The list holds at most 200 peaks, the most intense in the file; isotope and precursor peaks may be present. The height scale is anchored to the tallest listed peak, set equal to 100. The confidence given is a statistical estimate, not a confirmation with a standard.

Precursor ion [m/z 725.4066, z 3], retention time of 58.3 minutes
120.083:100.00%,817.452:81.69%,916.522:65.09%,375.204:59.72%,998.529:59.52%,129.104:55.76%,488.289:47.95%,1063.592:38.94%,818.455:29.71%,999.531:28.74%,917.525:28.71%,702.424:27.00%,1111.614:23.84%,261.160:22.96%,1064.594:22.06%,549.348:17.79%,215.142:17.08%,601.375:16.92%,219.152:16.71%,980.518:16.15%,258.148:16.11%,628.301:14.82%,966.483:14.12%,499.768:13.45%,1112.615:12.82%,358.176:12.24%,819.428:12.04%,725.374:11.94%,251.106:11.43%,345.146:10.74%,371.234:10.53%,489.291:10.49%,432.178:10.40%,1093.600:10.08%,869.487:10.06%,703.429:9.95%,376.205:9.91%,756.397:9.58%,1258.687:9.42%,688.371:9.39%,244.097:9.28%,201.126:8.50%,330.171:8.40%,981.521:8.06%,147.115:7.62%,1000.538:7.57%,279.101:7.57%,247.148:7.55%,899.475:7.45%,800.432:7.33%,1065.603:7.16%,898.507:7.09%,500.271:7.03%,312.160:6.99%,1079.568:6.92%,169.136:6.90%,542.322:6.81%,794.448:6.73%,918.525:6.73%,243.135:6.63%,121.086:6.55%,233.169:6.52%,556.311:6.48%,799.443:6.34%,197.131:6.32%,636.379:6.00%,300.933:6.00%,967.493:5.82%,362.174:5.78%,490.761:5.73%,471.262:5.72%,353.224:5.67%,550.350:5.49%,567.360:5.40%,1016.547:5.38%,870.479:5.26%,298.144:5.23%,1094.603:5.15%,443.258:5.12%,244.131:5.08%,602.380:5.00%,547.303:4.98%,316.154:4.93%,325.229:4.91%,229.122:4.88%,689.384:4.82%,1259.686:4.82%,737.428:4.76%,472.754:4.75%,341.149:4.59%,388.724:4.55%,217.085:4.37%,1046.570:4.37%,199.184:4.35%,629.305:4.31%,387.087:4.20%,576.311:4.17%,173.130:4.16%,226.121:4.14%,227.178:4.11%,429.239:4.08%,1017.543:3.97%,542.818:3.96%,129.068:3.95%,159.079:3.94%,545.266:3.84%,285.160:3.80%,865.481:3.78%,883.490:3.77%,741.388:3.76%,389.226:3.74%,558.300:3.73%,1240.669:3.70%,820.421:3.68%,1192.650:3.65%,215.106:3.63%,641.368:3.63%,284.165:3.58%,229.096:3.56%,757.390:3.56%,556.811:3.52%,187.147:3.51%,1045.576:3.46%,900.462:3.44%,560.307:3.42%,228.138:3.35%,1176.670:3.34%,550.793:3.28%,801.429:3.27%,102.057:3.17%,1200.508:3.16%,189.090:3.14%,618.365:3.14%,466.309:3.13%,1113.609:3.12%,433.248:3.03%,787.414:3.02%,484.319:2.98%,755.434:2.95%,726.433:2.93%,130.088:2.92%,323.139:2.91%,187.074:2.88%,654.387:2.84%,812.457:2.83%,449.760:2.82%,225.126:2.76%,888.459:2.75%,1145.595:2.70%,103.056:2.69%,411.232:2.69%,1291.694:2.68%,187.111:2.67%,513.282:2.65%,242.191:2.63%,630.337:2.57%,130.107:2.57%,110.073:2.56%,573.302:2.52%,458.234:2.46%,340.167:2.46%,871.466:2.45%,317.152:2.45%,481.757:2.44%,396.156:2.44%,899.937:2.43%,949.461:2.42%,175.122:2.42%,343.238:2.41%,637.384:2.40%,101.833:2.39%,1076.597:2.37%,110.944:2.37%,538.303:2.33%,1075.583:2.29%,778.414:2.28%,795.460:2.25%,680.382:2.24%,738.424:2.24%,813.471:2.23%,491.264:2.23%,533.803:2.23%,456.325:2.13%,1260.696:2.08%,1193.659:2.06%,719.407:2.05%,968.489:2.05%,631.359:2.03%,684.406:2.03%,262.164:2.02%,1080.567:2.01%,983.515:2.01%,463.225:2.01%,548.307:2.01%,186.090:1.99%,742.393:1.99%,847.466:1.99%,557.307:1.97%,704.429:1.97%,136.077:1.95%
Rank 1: EIKPVSTGADLFVDTLINNK (99%)
Modifications: none | Chemical formula: C97H160N24O32 | Theoretical neutral mass: 2173.1630 Da | Order not fixed by the main ion series: E1-I2, P4-V5, A9-D10
Interpreted peaks:
120.083 imm. F
817.452 y7
916.522 y8
375.204 y3
998.529 b10
129.104 y1-18
488.289 y4
1063.592 y9
818.455 y7 M+1
999.531 b10 M+1
917.525 y8 M+1
702.424 y6
1111.614 b11
261.160 y2
1064.594 y9 M+1
549.348 b5-18
215.142 a2
601.375 y5
219.152 int FV-28
980.518 b10-18
499.768 b10(2+)
1112.615 b11 M+1
358.176 y3-17
345.146 int TGAD
371.234 b3
489.291 y4 M+1
1093.600 b11-18
703.429 y6 M+1
376.205 y3 M+1
1258.687 b12
244.097 int GAD
201.126 int DL-28
330.171 int DTL
981.521 b10-18 M+1
147.115 y1
1000.538 b10 M+2
247.148 int FV
800.432 y7-17
1065.603 y9 M+2
898.507 y8-18
500.271 b10(2+) M+1
312.160 int DTL-18
169.136 int PV-28
794.448 b8-18
918.525 y8 M+2
243.135 b2
121.086 imm. F M+1
556.311 b11(2+)
799.443 y7-18
197.131 int PV
636.379 b6-18
362.174 int FVD
490.761 b10-18(2+)
471.262 y4-17
353.224 b3-18
550.350 b5-18 M+1
567.360 b5
298.144 int VDT-18
1094.603 b11-18 M+1
443.258 int DTLI
244.131 y2-17
602.380 y5 M+1
547.303 b11-18(2+)
316.154 int VDT
325.229 int KPV
229.122 int DL
1259.686 b12 M+1
737.428 b7-18
217.085 int DT
1046.570 y9-17
199.184 int LI-28
227.178 int LI
429.239 int VDTL
129.068 int GA
865.481 b9-18
1240.669 b12-18
215.106 int VD
284.165 int PVS
229.096 int NN
556.811 b11(2+) M+1
1045.576 y9-18
228.138 int IN
1176.670 y10
801.429 y7-17 M+1
102.057 a1
189.090 int ST
1113.609 b11 M+2
433.248 b9-18(2+)
787.414 b15(2+)
755.434 b7
130.088 y1-17
187.074 int AD
654.387 b6
812.457 b8
449.760 y8-18(2+)
225.126 b2-18
187.111 int VS
242.191 int IK
130.107 y1-18 M+1
317.152 int STGA
343.238 a3
637.384 b6-18 M+1
778.414 b15-18(2+)
491.264 b10-18(2+) M+1
1260.696 b12 M+2
719.407 parent-18(3+)
262.164 y2 M+1
463.225 int FVDT
557.307 b11(2+) M+2
704.429 y6 M+2
Probably mixed in: TGVLLFMGAGDIQK (2+), giving b2 159.079, b3 258.148, b5 484.319, y7 688.371, y9 966.483, y10 1079.568, y11 1192.650

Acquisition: Conditions of this sample: material: bacterial cells; medium: meat simulation medium; time: exponential growth phase. Proteins were digested with trypsin. Setup: Q Exactive HF-X, HCD.